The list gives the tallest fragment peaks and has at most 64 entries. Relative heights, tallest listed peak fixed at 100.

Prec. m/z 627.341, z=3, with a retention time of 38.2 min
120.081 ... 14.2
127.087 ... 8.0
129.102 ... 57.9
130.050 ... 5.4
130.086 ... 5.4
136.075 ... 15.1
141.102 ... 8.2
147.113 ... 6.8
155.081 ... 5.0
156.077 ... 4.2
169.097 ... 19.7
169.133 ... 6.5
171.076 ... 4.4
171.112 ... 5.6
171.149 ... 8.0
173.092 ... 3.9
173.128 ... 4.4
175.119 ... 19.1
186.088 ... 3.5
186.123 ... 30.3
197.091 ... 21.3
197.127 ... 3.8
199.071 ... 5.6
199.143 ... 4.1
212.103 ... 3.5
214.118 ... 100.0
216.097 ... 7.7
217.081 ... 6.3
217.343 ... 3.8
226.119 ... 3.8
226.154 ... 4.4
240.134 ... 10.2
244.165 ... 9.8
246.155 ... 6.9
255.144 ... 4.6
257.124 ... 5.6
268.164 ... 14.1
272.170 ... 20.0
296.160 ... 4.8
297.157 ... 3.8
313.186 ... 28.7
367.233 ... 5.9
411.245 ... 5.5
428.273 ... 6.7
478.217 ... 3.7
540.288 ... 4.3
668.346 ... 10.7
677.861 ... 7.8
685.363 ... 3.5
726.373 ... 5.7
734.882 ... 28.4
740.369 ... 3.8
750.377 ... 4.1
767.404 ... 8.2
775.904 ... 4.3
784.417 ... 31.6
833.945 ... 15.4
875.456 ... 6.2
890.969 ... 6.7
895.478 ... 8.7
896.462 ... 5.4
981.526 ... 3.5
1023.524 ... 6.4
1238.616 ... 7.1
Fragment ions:
y1 175.119
y2 272.170
y3 428.273
y11++ 677.861
y12++ 734.882
y13++ 784.417
y14++ 833.945
y15++ 890.969
b2 214.118
b3 313.186
y2-NH3 255.144
y3-NH3 411.245
y4-NH3 540.288
y5-NH3 668.346
y7-NH3 895.478
y8-NH3 1023.524
y10-NH3 1238.616
y12-NH3++ 726.373
y13-NH3++ 775.904
b2-NH3 197.091
b3-NH3 296.160
a2 186.123
internal-VV-CO 171.149
internal-VV 199.143
internal-SQ 216.097
internal-QQ 257.124
Peptide: VNVVNVSQQQVQERPR, 99%
Intensity explained: 57%

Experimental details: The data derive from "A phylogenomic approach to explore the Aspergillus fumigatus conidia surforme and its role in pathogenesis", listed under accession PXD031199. Conditions of this sample: material: conidial surface peptides (trypsin shaving); medium: potato dextrose agar. Protease used: trypsin. Recorded on Q Exactive HF.